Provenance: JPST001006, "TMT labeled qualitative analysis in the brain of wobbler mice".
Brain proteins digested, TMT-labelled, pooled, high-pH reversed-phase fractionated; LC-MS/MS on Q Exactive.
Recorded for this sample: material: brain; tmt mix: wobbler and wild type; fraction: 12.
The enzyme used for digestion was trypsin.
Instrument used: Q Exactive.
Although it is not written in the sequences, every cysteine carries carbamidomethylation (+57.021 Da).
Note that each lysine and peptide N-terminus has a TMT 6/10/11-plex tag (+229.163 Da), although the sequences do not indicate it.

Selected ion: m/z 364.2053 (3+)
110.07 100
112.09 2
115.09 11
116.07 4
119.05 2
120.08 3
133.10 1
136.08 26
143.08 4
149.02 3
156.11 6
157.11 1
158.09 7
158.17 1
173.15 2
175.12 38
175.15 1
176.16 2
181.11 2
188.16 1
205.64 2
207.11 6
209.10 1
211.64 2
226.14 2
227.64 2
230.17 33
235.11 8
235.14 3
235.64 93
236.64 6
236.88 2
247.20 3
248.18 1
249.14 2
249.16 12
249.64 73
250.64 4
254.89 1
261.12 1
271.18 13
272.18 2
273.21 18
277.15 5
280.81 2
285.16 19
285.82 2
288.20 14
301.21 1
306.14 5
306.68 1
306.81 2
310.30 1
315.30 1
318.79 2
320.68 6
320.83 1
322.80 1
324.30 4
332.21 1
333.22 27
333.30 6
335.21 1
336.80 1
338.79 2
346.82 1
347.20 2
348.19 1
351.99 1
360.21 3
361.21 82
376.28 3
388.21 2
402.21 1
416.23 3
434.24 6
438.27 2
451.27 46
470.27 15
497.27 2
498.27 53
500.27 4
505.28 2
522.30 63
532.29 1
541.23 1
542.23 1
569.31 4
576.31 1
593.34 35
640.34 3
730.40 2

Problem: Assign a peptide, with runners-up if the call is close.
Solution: MHAAYIR
Match confidence: 98%

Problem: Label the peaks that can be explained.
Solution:
immonium H	110.07
immonium R-NH3	112.09
int(AA-CO)	115.09
immonium Y	136.08
int(AA)	143.08
y1-H2O	157.11
y1-NH3	158.09
y1	175.12
int(HA-CO)	181.11
int(AY-CO)	207.11
int(HA)	209.10
y3 2+	226.14
whole tag	230.17
int(AY)	235.11
int(YI-CO)	249.16
b2 2+	249.64
y2-NH3	271.18
int(YI)	277.15
b3 2+	285.16
y2	288.20
int(AAY)	306.14
b4 2+	320.68
a1	333.22
int(AYI)	348.19
b1	361.21
b5 2+	402.21
y3-NH3	434.24
y3	451.27
a2	470.27
b2	498.27
y4-NH3	505.28
y4	522.30
b3	569.31
y5-NH3	576.31
y5	593.34
b4	640.34
y6	730.40

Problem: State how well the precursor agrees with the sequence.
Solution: Compared with the calculated m/z (364.2058), the error amounts to -1.4 ppm.

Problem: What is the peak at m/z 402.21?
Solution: Identity of m/z 402.21: b5 2+ - the first 5 residues (MHAAY), charge 2+.